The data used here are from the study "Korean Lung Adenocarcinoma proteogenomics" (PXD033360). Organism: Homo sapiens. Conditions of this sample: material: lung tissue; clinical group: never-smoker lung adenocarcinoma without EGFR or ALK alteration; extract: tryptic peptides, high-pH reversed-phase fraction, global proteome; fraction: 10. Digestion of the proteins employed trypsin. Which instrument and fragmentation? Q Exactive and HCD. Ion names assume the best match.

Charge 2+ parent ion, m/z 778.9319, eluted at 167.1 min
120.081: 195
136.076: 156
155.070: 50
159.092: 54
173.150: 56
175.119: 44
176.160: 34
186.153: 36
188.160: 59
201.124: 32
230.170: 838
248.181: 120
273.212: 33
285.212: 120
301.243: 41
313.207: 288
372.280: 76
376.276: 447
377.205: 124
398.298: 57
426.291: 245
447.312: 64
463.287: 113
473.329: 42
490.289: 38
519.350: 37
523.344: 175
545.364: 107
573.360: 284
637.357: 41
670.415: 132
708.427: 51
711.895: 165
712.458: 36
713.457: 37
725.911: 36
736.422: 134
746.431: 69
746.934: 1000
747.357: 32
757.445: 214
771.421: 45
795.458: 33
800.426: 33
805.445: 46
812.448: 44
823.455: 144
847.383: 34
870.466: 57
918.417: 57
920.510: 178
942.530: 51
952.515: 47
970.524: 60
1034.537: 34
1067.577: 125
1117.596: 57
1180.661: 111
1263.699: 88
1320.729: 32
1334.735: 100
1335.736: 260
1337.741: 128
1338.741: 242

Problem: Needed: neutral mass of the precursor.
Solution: Neutral mass: 1555.849 Da; formula: (m/z − 1.00728) × 2.

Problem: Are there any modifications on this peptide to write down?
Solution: Yes. Modification(s): a TMT 6/10/11-plex tag on the N-terminus, oxidation on M1 and a TMT 6/10/11-plex tag on K8.

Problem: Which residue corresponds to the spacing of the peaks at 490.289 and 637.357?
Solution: Observed 147.068, residue mass 147.068, matched to phenylalanine (F).

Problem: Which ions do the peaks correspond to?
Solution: 376.276 y1 +K(+229.16) | 523.344 y2 +F | 670.415 y3 +F | 757.445 y4 +S | 920.510 y5 +Y | 1067.577 y6 +F | 1180.661 y7 +L | 377.205 b1 +(+229.16)-M(+15.99) | 490.289 b2 +L | 637.357 b3 +F | 800.426 b4 +Y | 426.291 b2-CH4SO | 573.360 b3-CH4SO | 736.422 b4-CH4SO | 823.455 b5-CH4SO | 970.524 b6-CH4SO | 1117.596 b7-CH4SO | 746.934 precursor-CH4SO++ | 120.081 F immonium | 136.076 Y immonium | 230.170 cleaved tag

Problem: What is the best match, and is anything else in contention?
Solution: (+229.16)-M(+15.99)LFYSFFK(+229.16) (confidence 99%)